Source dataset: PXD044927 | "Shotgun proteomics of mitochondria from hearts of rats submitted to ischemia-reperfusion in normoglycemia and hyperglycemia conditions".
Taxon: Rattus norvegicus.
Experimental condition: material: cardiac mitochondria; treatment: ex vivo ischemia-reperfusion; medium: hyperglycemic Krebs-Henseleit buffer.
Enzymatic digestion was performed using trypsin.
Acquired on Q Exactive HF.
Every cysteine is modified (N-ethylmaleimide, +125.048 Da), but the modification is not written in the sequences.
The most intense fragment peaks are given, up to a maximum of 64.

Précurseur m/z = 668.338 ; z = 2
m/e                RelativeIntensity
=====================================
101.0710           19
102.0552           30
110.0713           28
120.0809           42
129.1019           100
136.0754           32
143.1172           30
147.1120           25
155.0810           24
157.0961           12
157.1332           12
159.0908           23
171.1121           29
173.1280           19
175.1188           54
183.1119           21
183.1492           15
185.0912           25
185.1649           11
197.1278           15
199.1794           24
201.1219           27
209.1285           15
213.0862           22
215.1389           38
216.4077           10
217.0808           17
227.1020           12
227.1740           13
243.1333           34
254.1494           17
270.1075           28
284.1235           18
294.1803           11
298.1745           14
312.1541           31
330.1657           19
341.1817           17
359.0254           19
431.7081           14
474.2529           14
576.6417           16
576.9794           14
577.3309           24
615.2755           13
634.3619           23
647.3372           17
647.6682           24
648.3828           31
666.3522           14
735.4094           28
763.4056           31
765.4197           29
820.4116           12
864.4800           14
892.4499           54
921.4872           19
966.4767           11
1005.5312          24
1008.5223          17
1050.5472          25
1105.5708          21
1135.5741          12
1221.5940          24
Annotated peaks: 175.12 is y1, 634.36 is y6, 735.41 is y7, 921.49 is y8, 1008.52 is y9, 1105.57 is y10, 213.09 is b2-H2O, 102.06 is a1, 120.08 is Imm-F, 159.09 is Imm-W
Top hit: ETPSWTGVGFVR, 0.99
Modifications: none
Matched intensity: 19%
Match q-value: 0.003
Protein's organism: Rattus norvegicus
Precursor neutral mass: 1334.661 Da
Order not shown by the fragments: E1-T2, G7-V11